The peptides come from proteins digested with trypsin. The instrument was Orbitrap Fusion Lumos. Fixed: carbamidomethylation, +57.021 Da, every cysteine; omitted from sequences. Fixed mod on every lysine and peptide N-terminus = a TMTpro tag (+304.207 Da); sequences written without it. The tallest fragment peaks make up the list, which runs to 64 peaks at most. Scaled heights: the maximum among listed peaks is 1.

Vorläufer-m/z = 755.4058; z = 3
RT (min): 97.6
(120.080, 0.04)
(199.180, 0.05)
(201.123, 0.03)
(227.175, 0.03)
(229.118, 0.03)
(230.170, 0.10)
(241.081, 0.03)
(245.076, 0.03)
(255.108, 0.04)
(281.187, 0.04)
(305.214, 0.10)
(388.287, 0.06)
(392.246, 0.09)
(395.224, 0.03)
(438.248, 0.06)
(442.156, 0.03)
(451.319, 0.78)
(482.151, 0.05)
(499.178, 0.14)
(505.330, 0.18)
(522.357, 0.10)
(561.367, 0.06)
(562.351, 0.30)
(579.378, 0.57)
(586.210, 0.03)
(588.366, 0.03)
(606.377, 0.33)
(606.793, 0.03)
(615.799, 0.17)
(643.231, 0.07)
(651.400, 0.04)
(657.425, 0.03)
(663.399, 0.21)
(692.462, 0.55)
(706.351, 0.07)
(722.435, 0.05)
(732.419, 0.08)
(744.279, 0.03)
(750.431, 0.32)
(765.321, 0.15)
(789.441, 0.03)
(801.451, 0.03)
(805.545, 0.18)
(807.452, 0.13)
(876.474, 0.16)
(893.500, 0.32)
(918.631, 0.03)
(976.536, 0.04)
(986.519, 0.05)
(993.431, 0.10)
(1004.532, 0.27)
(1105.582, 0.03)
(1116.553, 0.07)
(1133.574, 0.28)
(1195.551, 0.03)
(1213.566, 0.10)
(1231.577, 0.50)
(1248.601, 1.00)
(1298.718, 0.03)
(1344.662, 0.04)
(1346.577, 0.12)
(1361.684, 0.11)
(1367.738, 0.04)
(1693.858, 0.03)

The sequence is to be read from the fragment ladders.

Precursor neutral mass is 2263.196 Da (m/z 755.4058, charge state 3+).

y series, C-terminal end first, starting from the mass of water plus a proton (19.018):
y1 451.319: +432.301 = K(+304.21)
y2 579.378: +128.059 = Q
y3 692.462: +113.084 = L/I
y4 805.545: +113.083 = L/I
y5 918.631: +113.086 = L/I
The last y ion falls 1345.57 short of MH+, which corresponds to an unresolved gap

With a proton (1.007) as the starting point, the b ladder from the N-terminus reads:
b1 392.246: +391.239 = S with the terminal +304.21
b2 505.330: +113.084 = L/I
b3 606.377: +101.047 = T
b4 663.399: +57.022 = G
b5 750.431: +87.032 = S
b6 807.452: +57.021 = G
b 1346.577: +539.125 = an unresolved gap

Putting the steps together: SLTGSG{539.125}LLLQK. This is not a full sequence. I and L are not distinguished.

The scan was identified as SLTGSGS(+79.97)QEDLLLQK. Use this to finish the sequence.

539.125 = S(+79.97)QED (calculated 539.126)
Whole peptide: calculated 2263.196 Da, measured 2263.196.

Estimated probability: 98%
Fragment matches: LL-CO internal (199.180), DL-CO internal (201.123), LL internal (227.175), DL internal (229.118), ED internal (245.076), whole tag (305.214), b1 (392.246), y1 (451.319), b2 (505.330), y2-H2O (561.367), y2-NH3 (562.351), y2 (579.378), b3-H2O (588.366), b3 (606.377), b4 (663.399), y3 (692.462), a5 (722.435), b5-H2O (732.419), b5 (750.431), b6-H2O (789.441), y4 (805.545), b6 (807.452), b7-H3PO4 (876.474), y5 (918.631), b8-H3PO4 (1004.532), b9-H3PO4 (1133.574), b10-H3PO4 (1248.601), b10 (1346.577), b11-H3PO4 (1361.684)